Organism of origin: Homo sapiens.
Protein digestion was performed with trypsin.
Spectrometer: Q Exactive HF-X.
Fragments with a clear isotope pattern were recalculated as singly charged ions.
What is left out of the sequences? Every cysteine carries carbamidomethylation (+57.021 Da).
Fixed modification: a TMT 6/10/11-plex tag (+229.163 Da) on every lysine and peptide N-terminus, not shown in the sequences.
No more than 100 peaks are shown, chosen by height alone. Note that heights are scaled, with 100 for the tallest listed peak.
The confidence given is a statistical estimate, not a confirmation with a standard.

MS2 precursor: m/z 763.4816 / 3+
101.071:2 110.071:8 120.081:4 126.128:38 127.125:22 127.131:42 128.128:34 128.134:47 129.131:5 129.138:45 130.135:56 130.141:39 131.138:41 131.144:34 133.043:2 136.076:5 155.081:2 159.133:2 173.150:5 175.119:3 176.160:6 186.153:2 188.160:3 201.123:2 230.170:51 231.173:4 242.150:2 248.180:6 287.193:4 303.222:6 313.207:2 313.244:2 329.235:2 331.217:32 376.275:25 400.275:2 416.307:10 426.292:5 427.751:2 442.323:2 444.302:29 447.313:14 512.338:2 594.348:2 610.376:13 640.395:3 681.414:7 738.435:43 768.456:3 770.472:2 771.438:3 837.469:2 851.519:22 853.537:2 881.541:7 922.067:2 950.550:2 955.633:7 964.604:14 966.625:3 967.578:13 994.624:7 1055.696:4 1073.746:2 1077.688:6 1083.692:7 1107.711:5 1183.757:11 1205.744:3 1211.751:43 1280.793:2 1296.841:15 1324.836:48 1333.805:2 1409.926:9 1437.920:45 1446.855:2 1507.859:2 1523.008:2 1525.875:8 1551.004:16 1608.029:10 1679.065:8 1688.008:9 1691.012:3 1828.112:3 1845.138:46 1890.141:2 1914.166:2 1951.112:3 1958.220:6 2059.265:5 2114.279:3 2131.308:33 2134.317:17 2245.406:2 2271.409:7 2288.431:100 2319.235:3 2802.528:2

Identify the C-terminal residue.
K (lysine).

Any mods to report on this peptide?
No, none to report.

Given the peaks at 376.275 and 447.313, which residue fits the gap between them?
gap=71.038; residue=alanine (A); residue mass=71.037

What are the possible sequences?
TIPGKQQLLIGAYAK [confident, 99%]

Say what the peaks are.
Imm-Q	101.071
tag reporter	126.128
tag reporter	127.125
tag reporter	127.131
tag reporter	128.128
tag reporter	128.134
tag reporter	129.131
tag reporter	129.138
tag reporter	130.135
tag reporter	130.141
tag reporter	131.138
tag reporter	131.144
Imm-Y	136.076
int. PG	155.081
tag ion	230.170
tag ion M+1	231.173
int. QL	242.150
a1+	303.222
b1+	331.217
y1+	376.275
a2+	416.307
b2-H2O+	426.292
b2+	444.302
y2+	447.313
int. PGK	512.338
y3+	610.376
int. PGKQ	640.395
y4+	681.414
y5+	738.435
int. PGKQQ	768.456
y6+	851.519
int. PGKQQL	881.541
b5+	955.633
y7+	964.604
a6+	1055.696
y8+	1077.688
b6+	1083.692
a7+	1183.757
y9+	1205.744
b7+	1211.751
a8+	1296.841
b8+	1324.836
y10+	1333.805
a9+	1409.926
b9+	1437.920
a10+	1523.008
b10+	1551.004
b11+	1608.029
b12+	1679.065
y13-NH3+	1828.112
y13+	1845.138
y14+	1958.220
precursor+	2288.431

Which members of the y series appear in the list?
y1, y2, y3, y4, y5, y6, y7, y8, y9, y10, y13 and y14.

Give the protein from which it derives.
T-complex protein 1 subunit eta (CCT7, Q99832), residues 426 to 440.